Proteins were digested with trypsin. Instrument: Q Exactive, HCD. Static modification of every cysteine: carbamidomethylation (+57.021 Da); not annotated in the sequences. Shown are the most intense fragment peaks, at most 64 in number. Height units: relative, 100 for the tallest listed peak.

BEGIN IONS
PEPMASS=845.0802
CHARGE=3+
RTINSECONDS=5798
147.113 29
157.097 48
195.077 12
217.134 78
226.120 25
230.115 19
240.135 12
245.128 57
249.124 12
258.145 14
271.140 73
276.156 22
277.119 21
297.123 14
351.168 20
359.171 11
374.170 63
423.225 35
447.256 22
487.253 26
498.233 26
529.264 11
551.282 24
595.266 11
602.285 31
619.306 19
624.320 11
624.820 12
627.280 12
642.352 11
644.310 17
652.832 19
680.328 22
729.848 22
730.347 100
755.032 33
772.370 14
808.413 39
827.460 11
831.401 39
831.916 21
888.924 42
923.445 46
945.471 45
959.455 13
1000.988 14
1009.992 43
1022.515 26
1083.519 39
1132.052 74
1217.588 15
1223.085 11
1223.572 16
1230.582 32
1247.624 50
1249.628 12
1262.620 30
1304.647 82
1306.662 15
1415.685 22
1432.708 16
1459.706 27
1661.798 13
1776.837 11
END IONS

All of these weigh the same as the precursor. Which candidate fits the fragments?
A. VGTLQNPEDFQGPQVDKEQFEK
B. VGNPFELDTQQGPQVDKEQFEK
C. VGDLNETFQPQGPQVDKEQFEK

Pick B, VGNPFELDTQQGPQVDKEQFEK. Series b and y, matched ions: 16 for A, 25 for B and 15 for C.

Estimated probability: 99%
Fragment annotation: 147.113: y1, 157.097: b2, 217.134: int. PF-CO, 226.120: int. PQ, 230.115: int. TQ, 245.128: int. PF, 249.124: int. FE-CO, 258.145: y2-H2O, 271.140: b3, 276.156: y2, 277.119: int. FE, 351.168: b4-NH3, 359.171: int. NPF, 374.170: int. PFE, 423.225: y3, 487.253: int. PFEL, 498.233: b5-NH3, 551.282: y4, 602.285: int. PFELD, 624.320: y10^2, 624.820: y10^2+i, 627.280: b6-NH3, 644.310: b6, 652.832: y11^2, 680.328: y5, 755.032: y19^3, 772.370: y13-NH3^2, 808.413: y6, 831.401: y14^2, 888.924: y15^2, 923.445: y7, 945.471: y16^2, 1000.988: y17-H2O^2, 1009.992: y17^2, 1022.515: y8, 1083.519: y18^2, 1132.052: y19^2, 1217.588: y21^2, 1230.582: y10-NH3, 1247.624: y10, 1304.647: y11, 1415.685: y12-NH3, 1432.708: y12, 1661.798: y14, 1776.837: y15